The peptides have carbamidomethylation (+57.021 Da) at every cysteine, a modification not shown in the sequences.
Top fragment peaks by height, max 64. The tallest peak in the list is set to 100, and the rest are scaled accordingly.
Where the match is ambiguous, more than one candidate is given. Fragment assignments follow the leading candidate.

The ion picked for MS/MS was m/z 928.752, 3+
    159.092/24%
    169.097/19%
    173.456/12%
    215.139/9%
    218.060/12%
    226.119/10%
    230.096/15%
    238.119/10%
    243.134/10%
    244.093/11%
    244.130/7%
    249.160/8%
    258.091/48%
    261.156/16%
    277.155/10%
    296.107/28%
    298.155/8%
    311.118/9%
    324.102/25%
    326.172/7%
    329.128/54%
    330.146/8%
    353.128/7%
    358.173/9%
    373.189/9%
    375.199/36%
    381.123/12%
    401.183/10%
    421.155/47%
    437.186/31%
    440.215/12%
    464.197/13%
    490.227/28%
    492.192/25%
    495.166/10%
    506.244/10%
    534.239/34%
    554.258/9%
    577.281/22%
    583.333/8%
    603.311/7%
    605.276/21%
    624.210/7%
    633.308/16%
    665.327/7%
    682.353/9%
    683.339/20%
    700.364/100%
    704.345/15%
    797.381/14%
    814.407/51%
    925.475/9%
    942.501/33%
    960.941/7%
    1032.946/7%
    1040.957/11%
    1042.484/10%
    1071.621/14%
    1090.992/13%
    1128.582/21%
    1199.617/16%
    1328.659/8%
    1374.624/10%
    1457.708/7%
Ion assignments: 261.156 = y2 +NK, 375.199 = y3 +N, 490.227 = y4 +D, 603.311 = y5 +L, 700.364 = y6 +P, 814.407 = y7 +N, 942.501 = y8 +K, 1128.582 = y9 +W, 1199.617 = y10 +A, 1328.659 = y11 +E, 1457.708 = y12 +E, 960.941 = y16 2+, 1040.957 = y17 2+ +C, 169.097 = b2 +AP, 329.128 = b3 +C, 492.192 = b4 +Y, 605.276 = b5 +L, 704.345 = b6 +V, 244.130 = y2-NH3, 358.173 = y3-NH3, 682.353 = y6-H2O, 683.339 = y6-NH3, 797.381 = y7-NH3, 925.475 = y8-NH3, 311.118 = b3-H2O, 464.197 = a4, 577.281 = a5, 218.060 = internal CG, 230.096 = internal PC-CO, 244.093 = internal NE, 249.160 = internal YL-CO, 258.091 = internal PC, 277.155 = internal YL, 296.107 = internal CY-CO, 324.102 = internal CY, 326.172 = internal PLD, 373.189 = internal LVC, 381.123 = internal CGY, 421.155 = internal PCY, 437.186 = internal CYL, 440.215 = internal NPLD, 495.166 = internal CGYN, 534.239 = internal PCYL, 554.258 = internal PLDNN, 633.308 = internal PCYLV, 159.092 = immonium W
Match: APCYLVCGYNEEEAWKNPLDNNK
Conf.: secure, 99%
Lower-ranked matches: none found
PTMs: only the fixed ones; Chemical formula: C121H178N32O40S2; Explained intensity: 85%; Cleavages seen: 17 of 22; Protein match: Nitroreductase family protein (HMPREF0397_0434, D5RB49); Residues: 69-91; Order not fixed by the main ion series: A1-P2, G8-E11, N22-K23

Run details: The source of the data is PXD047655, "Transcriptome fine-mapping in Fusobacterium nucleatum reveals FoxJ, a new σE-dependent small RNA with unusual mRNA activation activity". Species sampled: Fusobacterium nucleatum subsp. nucleatum ATCC 23726. Sample details: strain: ATCC 23726; material: cells; genome: NZ_CP028109.1. Protease: trypsin. Setup: Orbitrap Fusion, HCD.